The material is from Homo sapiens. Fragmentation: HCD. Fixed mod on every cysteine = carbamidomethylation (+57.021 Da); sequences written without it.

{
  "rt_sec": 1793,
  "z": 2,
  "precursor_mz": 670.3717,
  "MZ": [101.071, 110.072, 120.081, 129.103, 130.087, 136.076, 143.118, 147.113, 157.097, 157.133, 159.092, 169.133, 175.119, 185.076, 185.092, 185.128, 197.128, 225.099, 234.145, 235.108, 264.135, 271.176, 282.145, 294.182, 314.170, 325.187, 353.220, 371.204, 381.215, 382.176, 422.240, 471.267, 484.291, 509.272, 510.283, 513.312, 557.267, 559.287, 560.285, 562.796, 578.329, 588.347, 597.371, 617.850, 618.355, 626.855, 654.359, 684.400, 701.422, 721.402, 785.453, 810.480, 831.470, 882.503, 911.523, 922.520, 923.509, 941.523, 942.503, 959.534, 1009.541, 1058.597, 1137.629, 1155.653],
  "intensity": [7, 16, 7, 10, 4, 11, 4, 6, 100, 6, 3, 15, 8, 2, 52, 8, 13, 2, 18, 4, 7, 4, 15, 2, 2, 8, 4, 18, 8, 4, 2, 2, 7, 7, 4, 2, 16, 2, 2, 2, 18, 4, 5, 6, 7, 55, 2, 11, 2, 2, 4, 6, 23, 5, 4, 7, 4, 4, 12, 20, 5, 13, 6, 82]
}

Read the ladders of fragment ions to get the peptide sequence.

The uncharged mass of the precursor at m/z 670.3717 (2+) is 1338.729 Da.

Beginning at water plus a proton (19.018), read the y ions from the C-terminus:
y1 147.113: +128.095 = K
y2 234.145: +87.032 = S
y3 371.204: +137.059 = H
y4 484.291: +113.087 = L/I
y5 597.371: +113.080 = L/I
y6 684.400: +87.029 = S
y7 831.470: +147.070 = F
y8 959.534: +128.064 = Q
y9 1058.597: +99.063 = V
y10 1155.653: +97.056 = P
From the final y ion to the whole peptide (MH+): 184.08 = a gap that fits P + S (order open)

b series (read from the N-terminus; start 1.007, a proton):
b2 185.092: +184.085 = a gap that fits P + S (order open)
b3 282.145: +97.053 = P
b4 381.215: +99.070 = V
b5 509.272: +128.057 = Q

Putting the steps together: (184.085 Da)PVQFSLLHSK. This is not a full sequence. L is written for L/I.

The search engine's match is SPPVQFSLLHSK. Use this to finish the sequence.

- SP: calculated 184.085, observed 184.085
Whole peptide: calculated 1338.730 Da, measured 1338.729.

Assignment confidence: secure, 99%
Fragment matches: 101.071: imm. Q; 110.072: imm. H; 120.081: imm. F; 129.103: y1-H2O; 130.087: y1-NH3; 147.113: y1; 157.097: a2; 169.133: PV-CO internal; 185.092: b2; 197.128: PV internal; 225.099: HS internal; 234.145: y2; 235.108: FS internal; 264.135: b3-H2O; 282.145: b3; 294.182: PPV internal; 325.187: PVQ internal; 353.220: a4; 371.204: y3; 381.215: b4; 422.240: PPVQ internal; 471.267: y8-H2O 2+; 484.291: y4; 509.272: b5; 559.287: PVQFS internal; 578.329: y10 2+; 597.371: y5; 617.850: y11-H2O 2+; 618.355: y11-H2O 2+ 13C; 626.855: y11 2+; 684.400: y6; 831.470: y7; 941.523: y8-H2O; 942.503: y8-NH3; 959.534: y8; 1058.597: y9; 1155.653: y10